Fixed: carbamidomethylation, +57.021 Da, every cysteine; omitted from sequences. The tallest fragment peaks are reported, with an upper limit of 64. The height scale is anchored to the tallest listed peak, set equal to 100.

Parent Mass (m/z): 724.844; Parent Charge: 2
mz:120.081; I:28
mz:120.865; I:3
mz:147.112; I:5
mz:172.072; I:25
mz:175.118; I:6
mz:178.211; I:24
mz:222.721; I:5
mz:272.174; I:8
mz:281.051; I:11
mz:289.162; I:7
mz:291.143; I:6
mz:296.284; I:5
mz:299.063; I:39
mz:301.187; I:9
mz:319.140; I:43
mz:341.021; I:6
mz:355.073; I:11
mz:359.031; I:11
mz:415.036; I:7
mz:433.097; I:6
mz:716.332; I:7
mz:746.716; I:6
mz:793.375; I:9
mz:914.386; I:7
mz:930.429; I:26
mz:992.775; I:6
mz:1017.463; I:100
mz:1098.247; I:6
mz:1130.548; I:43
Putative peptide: NGFISHEEFSGPK - 99%
Modified residues: none
Elemental formula: C65H93N17O21
Intensity explained: 63%
Neutral mass: 1447.673 Da
Explained peaks:
- 147.112: y1
- 301.187: y3
- 793.375: y7
- 930.429: y8
- 1017.463: y9
- 1130.548: y10
- 172.072: b2
- 319.140: b3
- 291.143: a3
- 716.332: prec-NH3++
- 120.081: Imm-F

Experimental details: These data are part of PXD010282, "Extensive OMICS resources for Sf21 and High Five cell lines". Organisms in this study: Spodoptera frugiperda and Trichoplusia ni. Recorded for this sample: strain: High Five; material: cells; extract: tryptic peptides, high pH reversed-phase prefractionated; method: MaxQuant Andromeda peak list, HCD FTMS. Protease for the digest: trypsin. Fragment m/z values are singly charged equivalents where a charge could be assigned, and as recorded otherwise.